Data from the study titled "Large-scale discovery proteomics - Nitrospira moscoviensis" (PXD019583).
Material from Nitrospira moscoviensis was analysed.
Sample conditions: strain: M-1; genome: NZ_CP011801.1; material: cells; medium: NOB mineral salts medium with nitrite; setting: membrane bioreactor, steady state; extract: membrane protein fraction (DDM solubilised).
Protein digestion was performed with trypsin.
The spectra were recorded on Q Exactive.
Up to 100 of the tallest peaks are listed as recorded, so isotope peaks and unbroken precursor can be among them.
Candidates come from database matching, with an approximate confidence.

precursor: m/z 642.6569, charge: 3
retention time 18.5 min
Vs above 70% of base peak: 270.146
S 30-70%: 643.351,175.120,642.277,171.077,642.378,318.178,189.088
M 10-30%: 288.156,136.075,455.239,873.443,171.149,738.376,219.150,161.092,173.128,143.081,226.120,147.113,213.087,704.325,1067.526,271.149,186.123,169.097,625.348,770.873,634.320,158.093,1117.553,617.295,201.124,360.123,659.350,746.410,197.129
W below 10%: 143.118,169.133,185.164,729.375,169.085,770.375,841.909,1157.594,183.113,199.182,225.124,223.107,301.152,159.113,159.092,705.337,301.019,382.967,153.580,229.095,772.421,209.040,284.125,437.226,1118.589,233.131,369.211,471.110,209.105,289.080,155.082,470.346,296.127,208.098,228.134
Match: STVVPDM[+15.9949]IGHTFAVHNGK
Probability: 0.99
Mods: oxidation on M7
Chemical formula: C84H132N24O26S
Monoisotopic mass: 1924.9465 Da
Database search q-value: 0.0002
Source protein: Small ribosomal subunit protein uS19 (rpsS, A0A0K2G9L0)
Measured neutral mass: 1924.949 Da
Stretches of unproven order: S1-T2, P5-I8, G9-H10, A13-V14, N16-G17
Marked peaks:
b3-H2O	270.146
b2-H2O	171.077
y3	318.178
b2	189.088
b3	288.156
y4	455.239
y8	873.443
y14-CH4SO 2+	738.376
a2	161.092
y1	147.113
y10	1067.526
b3-H2O M+1	271.149
y2-H2O	186.123
y6	625.348
y14 2+ M+1	770.873
int(PDM[+15.9949])	360.123
y14 2+	770.375
y3-NH3	301.152
y7	772.421
y8 2+	437.226
b4-H2O	369.211